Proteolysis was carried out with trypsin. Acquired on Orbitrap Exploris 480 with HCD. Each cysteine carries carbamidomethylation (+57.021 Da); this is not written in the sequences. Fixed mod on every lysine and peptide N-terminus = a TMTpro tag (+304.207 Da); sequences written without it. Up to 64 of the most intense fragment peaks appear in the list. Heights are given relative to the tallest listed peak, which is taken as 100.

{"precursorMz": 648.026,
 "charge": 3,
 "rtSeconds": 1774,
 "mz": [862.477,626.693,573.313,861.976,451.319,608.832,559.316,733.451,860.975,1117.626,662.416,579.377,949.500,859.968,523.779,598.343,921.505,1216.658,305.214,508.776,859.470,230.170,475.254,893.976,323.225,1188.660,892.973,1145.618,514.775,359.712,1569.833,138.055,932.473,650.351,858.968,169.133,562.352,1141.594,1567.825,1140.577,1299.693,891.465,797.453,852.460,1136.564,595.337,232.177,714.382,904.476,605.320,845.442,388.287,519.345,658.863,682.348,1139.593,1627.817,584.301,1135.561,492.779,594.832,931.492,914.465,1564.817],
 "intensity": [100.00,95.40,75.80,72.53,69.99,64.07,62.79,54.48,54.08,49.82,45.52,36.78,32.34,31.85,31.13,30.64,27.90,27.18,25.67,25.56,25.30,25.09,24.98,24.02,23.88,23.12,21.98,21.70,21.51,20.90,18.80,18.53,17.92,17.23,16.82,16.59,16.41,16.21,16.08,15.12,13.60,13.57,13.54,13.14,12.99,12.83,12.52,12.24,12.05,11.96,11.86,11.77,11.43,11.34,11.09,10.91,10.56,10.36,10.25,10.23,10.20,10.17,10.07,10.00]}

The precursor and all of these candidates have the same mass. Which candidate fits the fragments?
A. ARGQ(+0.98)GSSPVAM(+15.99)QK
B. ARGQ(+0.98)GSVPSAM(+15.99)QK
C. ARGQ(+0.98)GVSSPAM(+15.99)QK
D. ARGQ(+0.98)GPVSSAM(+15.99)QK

It's A: ARGQ(+0.98)GSSPVAM(+15.99)QK. Matched b and y ions stand at 13 for A, 10 for B, 9 for C and 9 for D.

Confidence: very likely
Peak identities: 451.32 y(1); 579.38 y(2); 797.45 y(4); 359.71 b(4)++; 862.48 b(6); 949.50 b(7); 475.25 b(7)++; 523.78 b(8)++; 1145.62 b(9); 573.31 b(9)++; 1216.66 b(10); 608.83 b(10)++; 682.35 b(11)++; 562.35 y(2)-NH3; 662.42 y(3)-CH4SO; 733.45 y(4)-CH4SO; 845.44 b(6)-NH3; 931.49 b(7)-H2O; 932.47 b(7)-NH3; 514.78 b(8)-H2O++; 1299.69 b(11)-CH4SO; 921.51 a(7); 1117.63 a(9); 1188.66 a(10); 626.69 parent-CH4SO+++; 305.21 whole tag